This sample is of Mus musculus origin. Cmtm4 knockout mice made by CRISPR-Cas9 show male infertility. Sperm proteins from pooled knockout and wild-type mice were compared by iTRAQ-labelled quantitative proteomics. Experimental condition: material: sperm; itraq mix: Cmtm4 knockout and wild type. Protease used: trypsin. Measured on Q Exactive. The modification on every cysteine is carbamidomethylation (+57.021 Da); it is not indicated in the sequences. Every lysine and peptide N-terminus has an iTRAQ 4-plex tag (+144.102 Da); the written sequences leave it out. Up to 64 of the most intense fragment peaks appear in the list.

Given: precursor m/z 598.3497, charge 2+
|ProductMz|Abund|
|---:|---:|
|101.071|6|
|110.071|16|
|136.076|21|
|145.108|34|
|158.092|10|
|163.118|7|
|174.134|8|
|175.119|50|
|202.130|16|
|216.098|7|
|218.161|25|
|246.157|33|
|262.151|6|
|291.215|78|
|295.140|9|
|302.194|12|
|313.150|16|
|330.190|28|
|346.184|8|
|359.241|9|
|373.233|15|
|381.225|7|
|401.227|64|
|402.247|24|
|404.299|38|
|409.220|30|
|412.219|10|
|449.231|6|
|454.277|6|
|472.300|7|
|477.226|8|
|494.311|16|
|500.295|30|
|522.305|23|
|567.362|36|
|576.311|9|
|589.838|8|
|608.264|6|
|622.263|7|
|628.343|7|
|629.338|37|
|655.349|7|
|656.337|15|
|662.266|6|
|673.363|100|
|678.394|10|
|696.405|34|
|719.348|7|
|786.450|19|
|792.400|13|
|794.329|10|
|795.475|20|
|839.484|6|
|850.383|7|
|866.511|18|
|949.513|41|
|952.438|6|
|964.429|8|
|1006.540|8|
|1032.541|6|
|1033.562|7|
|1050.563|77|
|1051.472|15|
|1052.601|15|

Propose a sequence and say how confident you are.
GQAVEYLK (prob. 99%)

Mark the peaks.
Imm-Q at 101.071; Imm-Y at 136.076; whole tag at 145.108; a1+ at 174.134; b1+ at 202.130; y1+ at 291.215; a2+ at 302.194; b2+ at 330.190; a3+ at 373.233; b3+ at 401.227; y2+ at 404.299; a4+ at 472.300; b4+ at 500.295; y3+ at 567.362; precursor-NH3++ at 589.838; b5+ at 629.338; y4-H2O+ at 678.394; y4+ at 696.405; b6+ at 792.400; y5+ at 795.475; y6+ at 866.511

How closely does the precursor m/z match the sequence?
Calculation gives m/z 598.3499, hence an error of -0.3 ppm.

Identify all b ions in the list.
b1, b2, b3, b4, b5 and b6.

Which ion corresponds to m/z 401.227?
You are looking at b3+ at m/z 401.227, which corresponds to the first 3 residues (GQA), charge 1+.

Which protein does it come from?
VIP36-like protein (Lman2l, P59481), residues 44 to 51.